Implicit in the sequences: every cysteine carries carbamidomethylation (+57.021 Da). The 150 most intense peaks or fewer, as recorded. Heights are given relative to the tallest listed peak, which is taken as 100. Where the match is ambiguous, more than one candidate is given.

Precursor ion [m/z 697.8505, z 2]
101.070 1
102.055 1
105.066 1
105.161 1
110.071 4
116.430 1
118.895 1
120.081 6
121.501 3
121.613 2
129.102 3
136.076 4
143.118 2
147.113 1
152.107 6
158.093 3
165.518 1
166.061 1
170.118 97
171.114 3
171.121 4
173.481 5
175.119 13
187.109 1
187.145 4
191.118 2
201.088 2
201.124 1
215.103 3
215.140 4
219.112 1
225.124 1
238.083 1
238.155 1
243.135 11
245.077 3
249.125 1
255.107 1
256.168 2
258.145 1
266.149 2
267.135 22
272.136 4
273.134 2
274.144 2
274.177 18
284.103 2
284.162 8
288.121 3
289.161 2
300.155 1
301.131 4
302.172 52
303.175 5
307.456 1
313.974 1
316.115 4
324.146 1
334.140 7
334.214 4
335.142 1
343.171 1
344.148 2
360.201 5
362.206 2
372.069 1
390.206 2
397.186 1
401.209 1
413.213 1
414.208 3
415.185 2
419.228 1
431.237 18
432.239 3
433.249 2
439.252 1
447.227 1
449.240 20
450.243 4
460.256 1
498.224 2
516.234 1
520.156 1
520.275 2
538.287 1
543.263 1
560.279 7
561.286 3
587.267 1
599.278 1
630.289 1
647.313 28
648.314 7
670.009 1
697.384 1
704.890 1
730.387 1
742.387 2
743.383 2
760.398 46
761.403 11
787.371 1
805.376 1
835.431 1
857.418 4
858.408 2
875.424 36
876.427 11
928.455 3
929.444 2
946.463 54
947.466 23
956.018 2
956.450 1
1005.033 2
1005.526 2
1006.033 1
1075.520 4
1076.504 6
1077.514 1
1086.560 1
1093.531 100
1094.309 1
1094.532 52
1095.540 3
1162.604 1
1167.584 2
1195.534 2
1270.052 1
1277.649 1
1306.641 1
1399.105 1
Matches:
#1 SK(hib)FADLSEAANR: high, 90%
Molecular formula: C59H95N17O22
Error: +1.9 ppm
Taxon: Mus musculus
Order taken from the database: S1-K2
Fragment matches:
1093.531: y10
946.463: y9
302.172: b2
1094.532: y10 M+1
760.398: y7
875.424: y8
647.313: y6
947.466: y9 M+1
449.240: b3
274.177: a2
431.237: y4
175.119: y1
876.427: y8 M+1
761.403: y7 M+1
284.162: b2-H2O
560.279: y5
334.140: int. FAD
648.314: y6 M+1
1076.504: y10-NH3
120.081: Imm-F
303.175: b2 M+1
360.201: y3
272.136: y2-NH3
1075.520: y10-H2O
334.214: int. K(hib)F-CO
450.243: b3 M+1
857.418: y8-H2O
158.093: y1-NH3
432.239: y4 M+1
1095.540: y10 M+2
928.455: y9-H2O
288.121: int. SEA
414.208: y4-NH3
561.286: y5 M+1
201.088: int. EA
289.161: y2
362.206: int. K(hib)F
742.387: y7-H2O
433.249: int. K(hib)FA
191.118: int. FA-CO
520.275: b4
219.112: int. FA
1077.514: y10-NH3 M+1
630.289: y6-NH3
343.171: y3-NH3
447.227: int. FADL
201.124: int. LS
335.142: int. FAD M+1
300.155: int. ADL
102.055: Imm-E

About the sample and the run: The specimen is from Mus musculus. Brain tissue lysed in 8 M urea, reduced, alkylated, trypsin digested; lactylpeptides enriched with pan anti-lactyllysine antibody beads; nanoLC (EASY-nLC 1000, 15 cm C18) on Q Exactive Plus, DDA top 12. The digesting enzyme was trypsin. The instrument was Q Exactive Plus, and the fragmentation method was HCD.